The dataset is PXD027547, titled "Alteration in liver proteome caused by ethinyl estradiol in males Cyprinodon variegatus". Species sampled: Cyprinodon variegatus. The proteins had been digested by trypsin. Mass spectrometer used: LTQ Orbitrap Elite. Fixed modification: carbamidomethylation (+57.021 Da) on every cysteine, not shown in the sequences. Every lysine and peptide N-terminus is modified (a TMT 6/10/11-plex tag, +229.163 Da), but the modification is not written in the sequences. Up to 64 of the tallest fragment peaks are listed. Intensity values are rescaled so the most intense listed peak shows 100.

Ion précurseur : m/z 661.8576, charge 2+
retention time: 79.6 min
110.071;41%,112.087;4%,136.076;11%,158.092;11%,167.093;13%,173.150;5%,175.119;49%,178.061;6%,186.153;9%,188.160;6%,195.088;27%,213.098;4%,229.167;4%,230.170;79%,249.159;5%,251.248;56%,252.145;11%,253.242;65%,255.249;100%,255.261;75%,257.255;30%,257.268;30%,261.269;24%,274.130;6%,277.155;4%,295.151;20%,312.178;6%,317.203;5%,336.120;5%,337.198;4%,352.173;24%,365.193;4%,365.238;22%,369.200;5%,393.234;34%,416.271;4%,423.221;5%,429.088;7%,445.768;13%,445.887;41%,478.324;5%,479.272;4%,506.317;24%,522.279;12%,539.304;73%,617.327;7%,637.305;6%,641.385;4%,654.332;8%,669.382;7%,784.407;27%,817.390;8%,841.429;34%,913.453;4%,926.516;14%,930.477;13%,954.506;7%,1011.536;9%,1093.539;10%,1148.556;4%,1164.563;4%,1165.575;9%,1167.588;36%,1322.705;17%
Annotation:
* 110.07 = Imm-H
* 112.09 = Imm-R-NH3
* 136.08 = Imm-Y
* 158.09 = y1-NH3
* 175.12 = y1
* 230.17 = intact tag
* 295.15 = y2-NH3
* 312.18 = y2
* 336.12 = int YDG
* 352.17 = y3-NH3
* 365.19 = int GIGH
* 365.24 = a1
* 369.20 = y3
* 393.23 = b1
* 478.32 = a2
* 506.32 = b2
* 522.28 = y5-NH3
* 539.30 = y5
* 637.31 = y6-NH3
* 641.39 = a3
* 654.33 = y6
* 669.38 = b3
* 784.41 = b4
* 817.39 = y7
* 841.43 = b5
* 913.45 = y8-NH3
* 926.52 = a6
* 930.48 = y8
* 954.51 = b6
* 1011.54 = b7
* 1322.71 = prec
Match: YLYDGIGHR
Confidence: firm
Elemental formula: C58[13C]4H92N15[15N]O16
Theoretical neutral mass: 1321.6982 Da
Error: +1.9 ppm
Share of listed intensity explained: 48%
Cleavages seen: 8 of 8
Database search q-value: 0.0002
Protein's organism: Cyprinodon variegatus
Measured neutral mass: 1321.701 Da
Stretches of unproven order: none